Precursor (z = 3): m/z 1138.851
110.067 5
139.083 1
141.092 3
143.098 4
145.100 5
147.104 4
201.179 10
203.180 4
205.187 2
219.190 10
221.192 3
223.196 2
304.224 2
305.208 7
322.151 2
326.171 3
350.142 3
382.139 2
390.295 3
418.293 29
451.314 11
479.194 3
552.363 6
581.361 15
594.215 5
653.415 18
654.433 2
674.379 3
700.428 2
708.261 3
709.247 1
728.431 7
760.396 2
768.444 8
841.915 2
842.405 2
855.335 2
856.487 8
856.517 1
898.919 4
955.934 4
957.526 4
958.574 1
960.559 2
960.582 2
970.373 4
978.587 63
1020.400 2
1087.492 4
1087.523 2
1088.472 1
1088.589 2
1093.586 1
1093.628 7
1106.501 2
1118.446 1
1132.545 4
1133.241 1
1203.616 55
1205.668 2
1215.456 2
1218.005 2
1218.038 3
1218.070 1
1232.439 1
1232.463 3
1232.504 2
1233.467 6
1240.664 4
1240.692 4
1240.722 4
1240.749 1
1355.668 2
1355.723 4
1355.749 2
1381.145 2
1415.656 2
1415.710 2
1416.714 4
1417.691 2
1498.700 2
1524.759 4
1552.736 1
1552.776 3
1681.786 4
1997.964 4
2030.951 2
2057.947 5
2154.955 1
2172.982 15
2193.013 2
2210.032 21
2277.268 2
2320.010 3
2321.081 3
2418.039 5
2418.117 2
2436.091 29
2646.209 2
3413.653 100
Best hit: (+304.21)-LYFQTMDPDHEDN(+0.98)FDFDPLDTTK(+304.21) at M+1
How sure: 0.85
Modified residues: an iTRAQ 8-plex tag on the N-terminus, deamidation on N13 and an iTRAQ 8-plex tag on K23 | Chemical formula: C139[13C]14H221N33[15N]2O51S | Calculated mass: 3412.5907 Da | Matched intensity: 44% | Measured neutral mass: 3413.531 Da (M+1 peak) | Residues whose order the peaks leave open: P8-D9, N13-F14, P18-L19
Peak identities: 451.314 y1, 552.363 y2, 653.415 y3, 768.444 y4, 978.587 y6, 1093.586 y7, 1240.664 y8, 1355.723 y9, 418.293 b1, 581.361 b2, 728.431 b3, 856.487 b4, 957.526 b5, 1088.589 b6, 1203.616 b7, 1415.656 b9, 1552.736 b10, 1681.786 b11, 898.919 b12++, 2646.209 b19, 960.559 y6-H2O, 2193.013 y16-H2O, 2418.039 b17-H2O, 390.295 a1, 700.428 a3, 1132.545 parent-H2O+++, 326.171 internal DPL, 382.139 internal DHE, 594.215 internal PDHED, 709.247 internal PDHEDN(+0.98)

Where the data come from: The sample derives from Arachis hypogaea. Recorded for this sample: run type: fraction series; material: shell; extract: high-pH reversed-phase peptide fraction; itraq channels: mixed treatment conditions. Proteolysis was carried out with trypsin. Tandem mass spectra were obtained on TripleTOF 5600.